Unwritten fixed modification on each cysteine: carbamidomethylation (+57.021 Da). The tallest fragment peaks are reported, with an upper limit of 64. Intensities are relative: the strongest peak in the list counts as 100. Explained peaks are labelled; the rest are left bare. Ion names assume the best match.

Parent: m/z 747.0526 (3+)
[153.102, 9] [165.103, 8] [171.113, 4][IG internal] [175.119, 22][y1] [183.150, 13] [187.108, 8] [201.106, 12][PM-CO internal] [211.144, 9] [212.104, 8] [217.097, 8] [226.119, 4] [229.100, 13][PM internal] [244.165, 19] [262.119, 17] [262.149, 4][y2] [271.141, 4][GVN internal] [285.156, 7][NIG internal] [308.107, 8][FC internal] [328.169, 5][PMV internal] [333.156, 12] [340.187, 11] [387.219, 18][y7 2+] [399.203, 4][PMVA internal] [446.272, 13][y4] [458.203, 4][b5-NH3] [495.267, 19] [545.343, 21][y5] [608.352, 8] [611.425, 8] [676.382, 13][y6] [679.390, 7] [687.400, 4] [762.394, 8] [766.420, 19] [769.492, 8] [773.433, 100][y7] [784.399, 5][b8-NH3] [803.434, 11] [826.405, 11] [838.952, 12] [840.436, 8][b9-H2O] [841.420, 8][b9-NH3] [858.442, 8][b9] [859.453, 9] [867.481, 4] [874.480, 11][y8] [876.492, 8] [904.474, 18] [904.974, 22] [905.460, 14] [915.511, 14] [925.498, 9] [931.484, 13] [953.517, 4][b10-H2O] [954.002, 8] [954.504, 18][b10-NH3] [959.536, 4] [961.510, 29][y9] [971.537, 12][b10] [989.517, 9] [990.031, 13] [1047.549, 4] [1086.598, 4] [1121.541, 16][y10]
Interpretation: FGVNGVNIGLFCSTPMVALSR 99%
Modified residues: only the fixed ones
Elemental formula: C99H159N27O28S2
Error: +3.1 ppm
Explained intensity: 48%
Protein: Enoyl-CoA hydratase domain-containing protein 3, mitochondrial (SPO1687, Q5LSS9)
Location: 133-153
Stretches of unproven order: F1-G9, A18-L19

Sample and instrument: Organisms in this study: Alteromonas macleodii and Ruegeria pomeroyi DSS-3. Sample conditions: strain: DSS-3; material: cells; medium: acetate. Digestion was done with trypsin. Recorded on Orbitrap Fusion.